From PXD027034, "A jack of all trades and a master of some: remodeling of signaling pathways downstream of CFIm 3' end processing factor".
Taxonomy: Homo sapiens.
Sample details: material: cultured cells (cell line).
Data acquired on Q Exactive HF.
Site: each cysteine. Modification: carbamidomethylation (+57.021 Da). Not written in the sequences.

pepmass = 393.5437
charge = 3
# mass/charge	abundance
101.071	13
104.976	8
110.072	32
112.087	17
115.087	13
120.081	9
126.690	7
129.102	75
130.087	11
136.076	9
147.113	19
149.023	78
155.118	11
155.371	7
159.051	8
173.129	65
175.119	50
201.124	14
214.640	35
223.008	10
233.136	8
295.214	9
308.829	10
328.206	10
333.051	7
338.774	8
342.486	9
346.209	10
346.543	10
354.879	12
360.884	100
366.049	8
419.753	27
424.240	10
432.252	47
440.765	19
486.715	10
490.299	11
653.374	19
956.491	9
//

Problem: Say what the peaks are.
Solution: 175.119 is y1+ +R; 214.640 is y3++ +PR; 201.124 is b2+ +TV; 440.765 is y7-H3PO4++; 490.299 is y8-H3PO4++; 653.374 is b6-H3PO4+; 173.129 is a2+; 360.884 is precursor-H3PO4+++; 101.071 is immonium Q; 112.087 is immonium R-NH3

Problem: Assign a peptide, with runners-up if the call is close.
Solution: TVVRQS[Phospho]PRR
Certainty: very strong, 99%

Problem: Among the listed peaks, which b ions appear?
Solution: b2.

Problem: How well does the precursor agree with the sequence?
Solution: Error +1.0 ppm vs. calculated m/z 393.5433.

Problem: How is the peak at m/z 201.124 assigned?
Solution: m/z 201.124, ion b2+, the first 2 residues (TV), charge 1+.